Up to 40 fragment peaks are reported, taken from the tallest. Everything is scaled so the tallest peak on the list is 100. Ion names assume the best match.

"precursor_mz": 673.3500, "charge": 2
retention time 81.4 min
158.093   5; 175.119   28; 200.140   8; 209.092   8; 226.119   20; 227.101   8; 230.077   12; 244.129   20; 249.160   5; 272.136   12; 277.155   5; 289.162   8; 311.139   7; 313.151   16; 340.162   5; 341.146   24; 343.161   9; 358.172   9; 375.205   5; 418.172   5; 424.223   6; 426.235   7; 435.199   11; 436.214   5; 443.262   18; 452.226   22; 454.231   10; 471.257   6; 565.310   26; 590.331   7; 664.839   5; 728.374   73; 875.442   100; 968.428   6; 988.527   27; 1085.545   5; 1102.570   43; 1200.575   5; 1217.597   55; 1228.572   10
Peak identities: 158.093 = y1-NH3; 175.119 = y1; 226.119 = b2-H2O; 227.101 = b2-NH3; 230.077 = internal DN; 244.129 = b2; 249.160 = internal YI-CO; 272.136 = y2-NH3; 277.155 = internal YI; 289.162 = y2; 311.139 = internal FY; 340.162 = b3-H2O; 341.146 = b3-NH3; 343.161 = internal DNL; 358.172 = b3; 375.205 = internal NLF; 424.223 = internal LFY; 435.199 = y3-NH3; 443.262 = a4; 452.226 = y3; 454.231 = b4-NH3; 471.257 = b4; 565.310 = y4; 664.839 = precursor-NH3^2; 728.374 = y5; 875.442 = y6; 988.527 = y7; 1085.545 = y8-NH3; 1102.570 = y8; 1200.575 = y9-NH3; 1217.597 = y9
Match: KDNLFYIYNR
Estimated probability: 99%
Modified residues: none | Elemental formula: C63H92N16O17 | Precursor mass error: +2.1 ppm | Explained intensity: 89% | Cleavages seen: 9 of 9 | Neutral mass: 1344.685 Da | Order not shown by the fragments: none

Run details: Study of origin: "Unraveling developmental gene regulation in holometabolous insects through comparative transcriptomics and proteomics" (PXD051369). Sample organism: Bombyx mori. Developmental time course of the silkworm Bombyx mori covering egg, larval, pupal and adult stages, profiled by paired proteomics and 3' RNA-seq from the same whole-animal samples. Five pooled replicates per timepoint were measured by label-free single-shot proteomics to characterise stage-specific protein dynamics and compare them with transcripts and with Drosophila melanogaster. The proteins had been digested by trypsin. The fragmentation method was HCD, and the measurements were made on Orbitrap Exploris 480.